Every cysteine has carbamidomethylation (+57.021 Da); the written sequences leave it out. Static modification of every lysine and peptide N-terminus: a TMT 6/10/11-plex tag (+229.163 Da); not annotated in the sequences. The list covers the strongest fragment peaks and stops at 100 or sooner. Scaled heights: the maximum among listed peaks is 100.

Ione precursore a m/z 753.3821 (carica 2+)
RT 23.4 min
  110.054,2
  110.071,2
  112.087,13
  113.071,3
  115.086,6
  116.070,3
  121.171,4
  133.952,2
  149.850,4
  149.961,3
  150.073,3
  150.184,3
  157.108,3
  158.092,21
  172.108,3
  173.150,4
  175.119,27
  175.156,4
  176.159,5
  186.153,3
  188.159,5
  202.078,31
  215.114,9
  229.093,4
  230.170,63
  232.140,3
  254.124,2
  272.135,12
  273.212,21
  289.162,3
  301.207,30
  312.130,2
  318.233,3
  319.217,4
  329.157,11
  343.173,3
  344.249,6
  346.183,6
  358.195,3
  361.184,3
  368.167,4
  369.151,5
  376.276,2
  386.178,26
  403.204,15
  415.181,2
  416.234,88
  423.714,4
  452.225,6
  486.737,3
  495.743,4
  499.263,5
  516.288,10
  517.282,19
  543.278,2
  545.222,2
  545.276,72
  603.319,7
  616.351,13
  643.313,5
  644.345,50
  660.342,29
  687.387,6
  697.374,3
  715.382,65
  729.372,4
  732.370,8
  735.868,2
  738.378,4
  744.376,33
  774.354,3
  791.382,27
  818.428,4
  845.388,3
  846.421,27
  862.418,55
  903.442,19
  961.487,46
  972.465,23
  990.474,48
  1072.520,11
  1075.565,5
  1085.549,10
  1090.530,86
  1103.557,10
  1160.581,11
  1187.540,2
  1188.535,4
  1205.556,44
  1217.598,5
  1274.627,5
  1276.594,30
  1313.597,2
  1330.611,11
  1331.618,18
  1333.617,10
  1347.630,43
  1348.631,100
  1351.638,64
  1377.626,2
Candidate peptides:
1. ADEVAMGSIGGGGR | 99%
PTMs: only the fixed ones
Error: -0.7 ppm
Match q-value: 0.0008
Observed mass: 1504.750 Da
Residues the ladder does not order: none
Fragment matches:
m/z 175.119: y1+
m/z 232.140: y2+
m/z 289.162: y3+
m/z 346.183: y4+
m/z 403.204: y5+
m/z 516.288: y6+
m/z 603.319: y7+
m/z 660.342: y8+
m/z 791.382: y9+
m/z 862.418: y10+
m/z 961.487: y11+
m/z 1090.530: y12+
m/z 1205.556: y13+
m/z 301.207: b1+
m/z 416.234: b2+
m/z 545.276: b3+
m/z 644.345: b4+
m/z 715.382: b5+
m/z 846.421: b6+
m/z 903.442: b7+
m/z 990.474: b8+
m/z 1103.557: b9+
m/z 1160.581: b10+
m/z 1217.598: b11+
m/z 1274.627: b12+
m/z 157.108: y1-H2O+
m/z 158.092: y1-NH3+
m/z 215.114: y2-NH3+
m/z 272.135: y3-NH3+
m/z 329.157: y4-NH3+
m/z 386.178: y5-NH3+
m/z 499.263: y6-NH3+
m/z 643.313: y8-NH3+
m/z 774.354: y9-NH3+
m/z 845.388: y10-NH3+
m/z 1072.520: y12-H2O+
m/z 1187.540: y13-H2O+
m/z 1188.535: y13-NH3+
m/z 697.374: b5-H2O+
m/z 972.465: b8-H2O+
m/z 1085.549: b9-H2O+
m/z 273.212: a1+
m/z 517.282: a3+
m/z 616.351: a4+
m/z 687.387: a5+
m/z 818.428: a6+
m/z 1075.565: a9+
m/z 744.376: p-H2O++
m/z 229.093: internal GGGG
m/z 415.181: internal DEVA
m/z 112.087: imm R-NH3
m/z 230.170: cleaved tag

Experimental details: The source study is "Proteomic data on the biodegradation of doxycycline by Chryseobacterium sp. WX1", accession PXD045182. Taxon: Chryseobacterium sp. P567. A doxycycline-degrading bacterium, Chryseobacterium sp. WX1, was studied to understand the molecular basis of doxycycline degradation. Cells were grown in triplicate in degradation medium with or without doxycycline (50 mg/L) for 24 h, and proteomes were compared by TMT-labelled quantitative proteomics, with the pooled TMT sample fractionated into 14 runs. Cells lysed in 8 M urea/1% SDS with sonication, BCA quantified, reduced, alkylated, digested; peptides TMT-labelled, pooled, fractionated by high-pH C18 UPLC; fractions analysed on Orbitrap Exploris 480. Conditions of this sample: strain: WX1; material: cells; time: 24 h; medium: doxycycline degradation medium. Digest: trypsin. Mass spectrometer: Orbitrap Exploris 480. Fragmentation method: HCD.